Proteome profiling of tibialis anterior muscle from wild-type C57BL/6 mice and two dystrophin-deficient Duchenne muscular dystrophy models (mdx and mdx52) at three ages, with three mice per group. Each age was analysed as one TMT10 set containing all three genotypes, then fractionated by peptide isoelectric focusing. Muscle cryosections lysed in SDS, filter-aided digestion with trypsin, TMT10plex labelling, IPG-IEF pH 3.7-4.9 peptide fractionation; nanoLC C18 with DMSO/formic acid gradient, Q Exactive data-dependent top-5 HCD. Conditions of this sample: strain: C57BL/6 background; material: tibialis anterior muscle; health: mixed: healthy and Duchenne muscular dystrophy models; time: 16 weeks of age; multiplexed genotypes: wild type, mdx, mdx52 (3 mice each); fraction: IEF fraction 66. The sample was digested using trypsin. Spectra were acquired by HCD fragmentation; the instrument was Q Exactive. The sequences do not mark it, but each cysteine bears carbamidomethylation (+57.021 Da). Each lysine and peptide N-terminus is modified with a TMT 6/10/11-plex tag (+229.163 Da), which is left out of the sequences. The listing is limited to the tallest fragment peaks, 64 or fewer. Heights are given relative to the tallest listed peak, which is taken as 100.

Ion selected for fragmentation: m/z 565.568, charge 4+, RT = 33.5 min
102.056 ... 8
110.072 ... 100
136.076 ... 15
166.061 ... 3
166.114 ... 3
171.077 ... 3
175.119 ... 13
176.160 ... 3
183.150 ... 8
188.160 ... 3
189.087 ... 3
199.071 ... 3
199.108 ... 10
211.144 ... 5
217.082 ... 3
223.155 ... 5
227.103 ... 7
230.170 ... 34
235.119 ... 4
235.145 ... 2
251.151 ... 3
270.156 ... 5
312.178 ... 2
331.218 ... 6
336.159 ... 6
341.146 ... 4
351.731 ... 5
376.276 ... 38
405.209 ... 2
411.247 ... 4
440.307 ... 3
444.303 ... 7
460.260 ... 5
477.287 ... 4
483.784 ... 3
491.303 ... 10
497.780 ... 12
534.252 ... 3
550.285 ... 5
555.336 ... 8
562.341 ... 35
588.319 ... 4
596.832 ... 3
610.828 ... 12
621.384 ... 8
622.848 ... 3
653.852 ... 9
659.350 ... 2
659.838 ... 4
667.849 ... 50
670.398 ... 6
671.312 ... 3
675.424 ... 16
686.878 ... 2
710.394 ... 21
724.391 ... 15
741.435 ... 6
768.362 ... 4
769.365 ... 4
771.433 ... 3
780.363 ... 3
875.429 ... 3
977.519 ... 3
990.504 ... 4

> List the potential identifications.
PIDRPGEPENLHIADK, very strong, 99%

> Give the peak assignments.
- 102.056: imm. E
- 110.072: imm. H
- 199.108: internal EP-CO
- 223.155: internal LH-CO
- 227.103: internal EP
- 230.170: intact tag
- 251.151: internal LH
- 341.146: internal PEN
- 376.276: y(1)
- 440.307: b(2)
- 491.303: y(2)
- 497.780: b(7) 2+
- 555.336: b(3)
- 562.341: y(3)
- 610.828: b(9) 2+
- 667.849: b(10) 2+
- 675.424: y(4)
- 724.391: b(11) 2+
- 977.519: b(7)-NH3

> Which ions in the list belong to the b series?
b2, b3, b7, b9, b10 and b11.

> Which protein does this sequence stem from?
Titin (Ttn, A2ASS6), residues 19886 to 19901.